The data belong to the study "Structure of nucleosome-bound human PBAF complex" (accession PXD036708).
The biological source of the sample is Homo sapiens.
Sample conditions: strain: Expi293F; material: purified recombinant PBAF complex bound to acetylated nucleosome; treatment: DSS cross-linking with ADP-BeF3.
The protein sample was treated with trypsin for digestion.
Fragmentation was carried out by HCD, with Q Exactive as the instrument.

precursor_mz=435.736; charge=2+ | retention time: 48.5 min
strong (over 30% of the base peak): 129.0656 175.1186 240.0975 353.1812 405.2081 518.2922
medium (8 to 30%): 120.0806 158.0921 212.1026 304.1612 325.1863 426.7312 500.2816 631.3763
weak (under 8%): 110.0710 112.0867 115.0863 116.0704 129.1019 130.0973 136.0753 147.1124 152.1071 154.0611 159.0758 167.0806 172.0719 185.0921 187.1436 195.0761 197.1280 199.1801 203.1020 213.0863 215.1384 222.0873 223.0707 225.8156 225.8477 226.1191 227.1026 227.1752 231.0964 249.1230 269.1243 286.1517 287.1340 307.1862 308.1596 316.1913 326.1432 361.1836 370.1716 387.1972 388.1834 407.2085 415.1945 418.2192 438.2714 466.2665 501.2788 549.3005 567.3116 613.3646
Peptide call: QQ[-17.0265]LLTER - 0.65 or Q[-17.0265]QLLTER - 0.10
Measured neutral mass: 869.457 Da
Fragment annotation, assuming the first: 112.0867 [Imm-R-NH3], 158.0921 [y1-NH3], 175.1186 [y1], 187.1436 [internal LT-CO], 197.1280 [internal LT-H2O], 199.1801 [internal LL-CO], 203.1020 [internal TE-CO], 212.1026 [a2], 213.0863 [internal TE-H2O], 215.1384 [internal LT], 222.0873 [b2-H2O], 223.0707 [b2-NH3], 227.1752 [internal LL], 231.0964 [internal TE], 240.0975 [b2], 286.1517 [y2-H2O], 287.1340 [y2-NH3], 304.1612 [y2], 307.1862 [y5-H2O^2], 316.1913 [y5^2], 325.1863 [a3], 353.1812 [b3], 387.1972 [y3-H2O], 388.1834 [y3-NH3], 405.2081 [y3], 426.7312 [parent-H2O^2], 438.2714 [a4], 466.2665 [b4], 500.2816 [y4-H2O], 518.2922 [y4], 549.3005 [b5-H2O], 567.3116 [b5], 613.3646 [y5-H2O], 631.3763 [y5]